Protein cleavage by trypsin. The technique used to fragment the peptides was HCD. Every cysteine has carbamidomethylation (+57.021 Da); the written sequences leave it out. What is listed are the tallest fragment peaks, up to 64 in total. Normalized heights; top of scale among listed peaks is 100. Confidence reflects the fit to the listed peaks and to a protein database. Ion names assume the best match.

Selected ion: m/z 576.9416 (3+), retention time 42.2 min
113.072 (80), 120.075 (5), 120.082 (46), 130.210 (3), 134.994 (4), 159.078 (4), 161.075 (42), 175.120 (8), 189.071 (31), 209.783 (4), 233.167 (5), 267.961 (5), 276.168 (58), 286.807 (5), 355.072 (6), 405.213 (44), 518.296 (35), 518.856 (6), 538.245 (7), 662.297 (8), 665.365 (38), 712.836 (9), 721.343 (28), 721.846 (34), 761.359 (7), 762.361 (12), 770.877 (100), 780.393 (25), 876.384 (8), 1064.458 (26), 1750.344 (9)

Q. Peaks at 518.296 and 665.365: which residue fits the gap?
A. A difference of 147.069 is observed; it matches phenylalanine (F), residue mass 147.068.

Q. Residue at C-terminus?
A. It is arginine (R).

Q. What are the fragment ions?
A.
m/z 175.120: y1 +R
m/z 276.168: y2 +T
m/z 405.213: y3 +E
m/z 518.296: y4 +I
m/z 665.365: y5 +F
m/z 780.393: y6 +D
m/z 721.343: y11^2
m/z 770.877: y12^2 +V
m/z 189.071: b2 +GM
m/z 1064.458: b9
m/z 712.836: y11-NH3^2
m/z 762.361: y12-NH3^2
m/z 161.075: a2
m/z 120.082: Imm-F
m/z 721.846: y11^2 13C

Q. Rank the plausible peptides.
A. GMVERFNDDFIETR (confidence 0.99)